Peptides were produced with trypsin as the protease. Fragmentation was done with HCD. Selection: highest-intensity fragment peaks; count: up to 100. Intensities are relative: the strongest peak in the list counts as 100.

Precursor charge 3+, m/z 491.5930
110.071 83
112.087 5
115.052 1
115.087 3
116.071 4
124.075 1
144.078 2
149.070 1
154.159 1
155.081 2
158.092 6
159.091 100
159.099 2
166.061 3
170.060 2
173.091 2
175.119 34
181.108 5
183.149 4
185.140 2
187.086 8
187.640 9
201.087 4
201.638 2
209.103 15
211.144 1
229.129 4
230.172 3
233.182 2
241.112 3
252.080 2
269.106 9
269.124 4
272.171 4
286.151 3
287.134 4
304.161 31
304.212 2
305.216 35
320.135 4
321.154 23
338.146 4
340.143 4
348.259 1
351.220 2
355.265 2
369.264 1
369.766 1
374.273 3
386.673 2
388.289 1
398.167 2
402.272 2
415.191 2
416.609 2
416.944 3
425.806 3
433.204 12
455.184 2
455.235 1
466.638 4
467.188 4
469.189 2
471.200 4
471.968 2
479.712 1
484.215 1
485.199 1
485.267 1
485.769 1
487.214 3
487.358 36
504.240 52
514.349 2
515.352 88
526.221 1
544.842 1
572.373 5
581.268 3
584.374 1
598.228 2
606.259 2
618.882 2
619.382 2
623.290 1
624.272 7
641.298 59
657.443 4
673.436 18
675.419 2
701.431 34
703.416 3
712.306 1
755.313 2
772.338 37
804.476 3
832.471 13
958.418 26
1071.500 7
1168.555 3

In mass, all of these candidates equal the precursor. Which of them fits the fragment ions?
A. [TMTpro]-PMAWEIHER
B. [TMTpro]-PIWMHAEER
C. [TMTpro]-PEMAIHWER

Selected: B, [TMTpro]-PIWMHAEER. How many b and y ions does each candidate match? 4 for A, 15 for B and 4 for C.

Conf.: firm
Annotated peaks: y1 = 175.12, y2 = 304.16, y3 = 433.20, y4 = 504.24, y5 = 641.30, y5²⁺ = 321.15, y6 = 772.34, y6²⁺ = 386.67, y7 = 958.42, y7²⁺ = 479.71, y8 = 1071.50, b2 = 515.35, b3 = 701.43, b4 = 832.47, b5²⁺ = 485.27, y1-NH3 = 158.09, y2-H2O = 286.15, y2-NH3 = 287.13, y3-H2O = 415.19, y4-NH3 = 487.21, y5-H2O = 623.29, y5-NH3 = 624.27, y6-NH3 = 755.31, y7-NH3²⁺ = 471.20, a1 = 374.27, a2 = 487.36, a3 = 673.44, a4 = 804.48, AE-CO internal = 173.09, HA-CO internal = 181.11, AE internal = 201.09, HA internal = 209.10, MH-CO internal = 241.11, MH internal = 269.11, HAE-H2O internal = 320.14, HAE internal = 338.15, MHA internal = 340.14, WMH internal = 455.18, HAEE internal = 467.19, WMHA internal = 526.22, H immonium = 110.07, R-NH3 immonium = 112.09, W immonium = 159.09, cleaved tag = 305.22, b5²⁺ iso1 = 485.77